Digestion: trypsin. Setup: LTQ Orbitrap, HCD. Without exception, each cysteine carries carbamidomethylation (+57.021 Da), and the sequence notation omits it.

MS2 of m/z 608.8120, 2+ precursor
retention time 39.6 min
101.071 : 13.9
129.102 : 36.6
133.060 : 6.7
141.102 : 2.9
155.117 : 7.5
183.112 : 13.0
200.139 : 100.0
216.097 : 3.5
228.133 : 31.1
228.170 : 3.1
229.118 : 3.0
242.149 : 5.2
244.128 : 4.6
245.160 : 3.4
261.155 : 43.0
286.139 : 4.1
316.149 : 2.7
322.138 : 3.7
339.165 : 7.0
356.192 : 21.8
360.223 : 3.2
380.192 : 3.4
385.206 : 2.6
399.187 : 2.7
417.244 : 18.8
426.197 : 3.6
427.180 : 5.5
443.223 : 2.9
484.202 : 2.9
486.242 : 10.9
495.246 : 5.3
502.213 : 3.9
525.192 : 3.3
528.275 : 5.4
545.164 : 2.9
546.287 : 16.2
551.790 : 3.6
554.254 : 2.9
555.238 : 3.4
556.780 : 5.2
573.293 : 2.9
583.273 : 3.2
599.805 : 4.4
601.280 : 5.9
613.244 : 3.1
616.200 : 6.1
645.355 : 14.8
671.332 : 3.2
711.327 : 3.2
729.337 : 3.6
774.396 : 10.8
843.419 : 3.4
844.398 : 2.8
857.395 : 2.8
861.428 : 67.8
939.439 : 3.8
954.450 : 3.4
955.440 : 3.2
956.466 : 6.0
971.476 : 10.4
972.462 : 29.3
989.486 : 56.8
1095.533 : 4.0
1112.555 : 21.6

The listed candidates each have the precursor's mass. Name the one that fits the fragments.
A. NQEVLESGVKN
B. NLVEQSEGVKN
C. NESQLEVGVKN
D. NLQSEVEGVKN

D, namely NLQSEVEGVKN.

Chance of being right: 99%
Annotation:
200.139 a2
861.428 y8
989.486 y9
261.155 y2
228.133 b2
972.462 y9-NH3
356.192 b3
417.244 y4
546.287 y5
645.355 y6
101.071 immonium Q
486.242 y9-H2O^2
774.396 y7
971.476 y9-H2O
339.165 b3-NH3
133.060 y1
956.466 b9
528.275 y5-H2O
495.246 y9^2
242.149 int(LQ)
244.128 y2-NH3
599.805 prec-H2O^2
286.139 int(VEG)
939.439 b9-NH3
426.197 b4-NH3
551.790 y10^2
216.097 int(QS)
555.238 b5-NH3
843.419 y8-H2O
360.223 y3
671.332 b6
228.170 int(VK)
229.118 int(EV)
554.254 b5-H2O
443.223 b4
844.398 y8-NH3
857.395 b8
316.149 int(SEV)
385.206 int(VEGV)